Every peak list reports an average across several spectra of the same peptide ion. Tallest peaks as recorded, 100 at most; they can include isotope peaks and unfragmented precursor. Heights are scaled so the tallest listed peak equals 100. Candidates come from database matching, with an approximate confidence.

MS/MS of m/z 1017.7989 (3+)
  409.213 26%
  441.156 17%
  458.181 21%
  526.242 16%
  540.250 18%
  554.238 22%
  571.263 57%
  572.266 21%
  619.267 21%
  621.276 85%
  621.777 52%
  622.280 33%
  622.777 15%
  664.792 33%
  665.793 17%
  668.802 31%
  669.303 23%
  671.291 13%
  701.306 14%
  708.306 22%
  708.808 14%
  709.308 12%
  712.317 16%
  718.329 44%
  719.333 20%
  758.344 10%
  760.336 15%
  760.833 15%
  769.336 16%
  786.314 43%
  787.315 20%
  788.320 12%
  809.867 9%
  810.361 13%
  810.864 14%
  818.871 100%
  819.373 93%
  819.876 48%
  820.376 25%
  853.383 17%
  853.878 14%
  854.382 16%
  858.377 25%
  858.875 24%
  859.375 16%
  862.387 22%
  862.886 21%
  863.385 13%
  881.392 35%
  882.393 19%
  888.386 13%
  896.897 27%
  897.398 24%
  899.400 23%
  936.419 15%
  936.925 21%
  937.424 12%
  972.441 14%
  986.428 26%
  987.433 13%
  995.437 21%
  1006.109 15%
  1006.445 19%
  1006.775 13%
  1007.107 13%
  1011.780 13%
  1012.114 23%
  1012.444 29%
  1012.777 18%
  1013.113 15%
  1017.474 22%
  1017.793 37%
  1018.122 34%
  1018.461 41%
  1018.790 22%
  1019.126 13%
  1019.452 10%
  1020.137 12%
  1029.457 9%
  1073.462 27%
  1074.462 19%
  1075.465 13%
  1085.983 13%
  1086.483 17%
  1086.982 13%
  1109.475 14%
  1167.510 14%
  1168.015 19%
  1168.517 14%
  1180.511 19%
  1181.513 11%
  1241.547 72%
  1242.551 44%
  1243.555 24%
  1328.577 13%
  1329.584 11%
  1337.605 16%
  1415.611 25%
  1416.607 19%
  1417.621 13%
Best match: QDVDIFYNNAGVSNVSSPASSIDMMSFR [0.98]
Monoisotopic mass: 3050.3750 Da | Explained intensity: 65% | Backbone bonds with an ion: 18 of 27
Annotated peaks: y3+ = 409.213, y4+ = 540.250, y5+ = 671.291, y6+ = 786.314, y7+ = 899.400, y8+ = 986.428, y9+ = 1073.462, y11+ = 1241.547, y11++ = 621.276, y12+ = 1328.577, y12++ = 664.792, y13+ = 1415.611, y13++ = 708.306, y16++ = 858.377, y18++ = 936.419, y21++ = 1085.983, y22++ = 1167.510, b4+ = 458.181, b5+ = 571.263, b6+ = 718.329, b7+ = 881.392, b8+ = 995.437, b9+ = 1109.475, b10+ = 1180.511, b4-NH3+ = 441.156, b5-NH3+ = 554.238, b6-NH3+ = 701.306, parent-H2O+++ = 1011.780, parent+++ = 1017.793, b5+ 13C = 572.266, y11++ 13C = 621.777, y11++ 13C2 = 622.280, y11++ 13C3 = 622.777, y13++ 13C = 708.808, y13++ 13C2 = 709.308, b6+ 13C = 719.333, y6+ 13C = 787.315, y6+ 13C2 = 788.320, y16++ 13C = 858.875, y16++ 13C2 = 859.375, b7+ 13C = 882.393, y18++ 13C = 936.925, y18++ 13C2 = 937.424, y8+ 13C = 987.433, parent-H2O+++ 13C = 1012.114, parent-H2O+++ 13C2 = 1012.444, parent-H2O+++ 13C3 = 1012.777, parent+++ 13C = 1018.122, parent+++ 13C2 = 1018.461, parent+++ 13C3 = 1018.790, y9+ 13C = 1074.462, y9+ 13C2 = 1075.465, y21++ 13C = 1086.483, y21++ 13C2 = 1086.982, y22++ 13C = 1168.015, y22++ 13C2 = 1168.517, b10+ 13C = 1181.513, y11+ 13C = 1242.551, y11+ 13C2 = 1243.555, y12+ 13C = 1329.584, y13+ 13C = 1416.607, y13+ 13C2 = 1417.621

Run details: The sample comes from Zea mays. These are CID spectra.